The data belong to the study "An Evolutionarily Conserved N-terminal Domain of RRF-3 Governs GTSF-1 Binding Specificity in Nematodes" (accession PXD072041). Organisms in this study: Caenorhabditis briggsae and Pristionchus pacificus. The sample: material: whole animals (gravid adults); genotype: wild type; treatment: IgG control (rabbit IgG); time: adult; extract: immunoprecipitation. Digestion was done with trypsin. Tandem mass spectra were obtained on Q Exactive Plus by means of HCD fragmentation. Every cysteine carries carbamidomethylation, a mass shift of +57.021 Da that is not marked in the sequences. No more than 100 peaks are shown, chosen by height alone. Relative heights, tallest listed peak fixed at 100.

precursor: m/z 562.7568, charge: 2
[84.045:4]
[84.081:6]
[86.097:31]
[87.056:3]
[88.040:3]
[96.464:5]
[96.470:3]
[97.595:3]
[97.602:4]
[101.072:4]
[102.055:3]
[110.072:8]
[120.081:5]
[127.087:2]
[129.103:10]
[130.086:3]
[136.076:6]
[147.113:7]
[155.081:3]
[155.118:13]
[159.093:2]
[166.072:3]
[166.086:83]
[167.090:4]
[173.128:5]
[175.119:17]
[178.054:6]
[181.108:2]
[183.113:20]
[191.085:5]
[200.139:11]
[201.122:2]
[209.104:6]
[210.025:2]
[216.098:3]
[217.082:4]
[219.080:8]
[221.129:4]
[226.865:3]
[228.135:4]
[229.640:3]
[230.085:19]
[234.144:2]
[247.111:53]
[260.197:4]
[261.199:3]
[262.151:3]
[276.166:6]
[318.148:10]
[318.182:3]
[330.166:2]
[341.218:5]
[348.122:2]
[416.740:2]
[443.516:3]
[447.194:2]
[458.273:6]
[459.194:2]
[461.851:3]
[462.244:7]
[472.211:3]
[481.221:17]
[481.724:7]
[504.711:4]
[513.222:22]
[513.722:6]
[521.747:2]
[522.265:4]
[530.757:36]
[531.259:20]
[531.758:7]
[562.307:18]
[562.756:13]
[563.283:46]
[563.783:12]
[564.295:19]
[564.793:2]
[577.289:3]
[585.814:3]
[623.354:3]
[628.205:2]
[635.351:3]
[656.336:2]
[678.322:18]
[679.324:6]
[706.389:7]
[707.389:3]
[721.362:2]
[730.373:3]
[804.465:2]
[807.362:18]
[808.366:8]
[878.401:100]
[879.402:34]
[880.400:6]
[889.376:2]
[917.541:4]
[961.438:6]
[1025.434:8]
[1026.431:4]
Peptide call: VM[Oxidation]AEDTWTR
Certainty: almost certain
Modified residues: oxidation on M2; Molecular formula: C47H73N13O17S; Calculated monoisotopic mass: 1123.4968 Da; Mass error: +2.0 ppm; Share of listed intensity explained: 50%; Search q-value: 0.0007; Observed mass: 1123.499 Da; Order not fixed by the main ion series: D5-T6
Fragment matches: 84.045 (immonium E-H2O) | 88.040 (immonium D) | 102.055 (immonium E) | 159.093 (immonium W) | 175.119 (y_1) | 183.113 (b_2-CH4SO) | 247.111 (b_2) | 276.166 (y_2) | 318.148 (b_3) | 348.122 (internal M[Oxidation]AE) | 447.194 (b_4) | 462.244 (y_3) | 481.221 (y_8-CH4SO++) | 481.724 (y_8-CH4SO++ isotope) | 504.711 (y_8-NH3++) | 513.222 (y_8++) | 513.722 (y_8++ isotope) | 530.757 (parent-CH4SO++) | 531.259 (parent-CH4SO++ isotope) | 531.758 (parent-CH4SO++ 2nd isotope) | 562.756 (parent++) | 678.322 (y_5) | 679.324 (y_5 isotope) | 807.362 (y_6) | 808.366 (y_6 isotope) | 878.401 (y_7) | 879.402 (y_7 isotope) | 880.400 (y_7 2nd isotope) | 961.438 (y_8-CH4SO) | 1025.434 (y_8) | 1026.431 (y_8 isotope)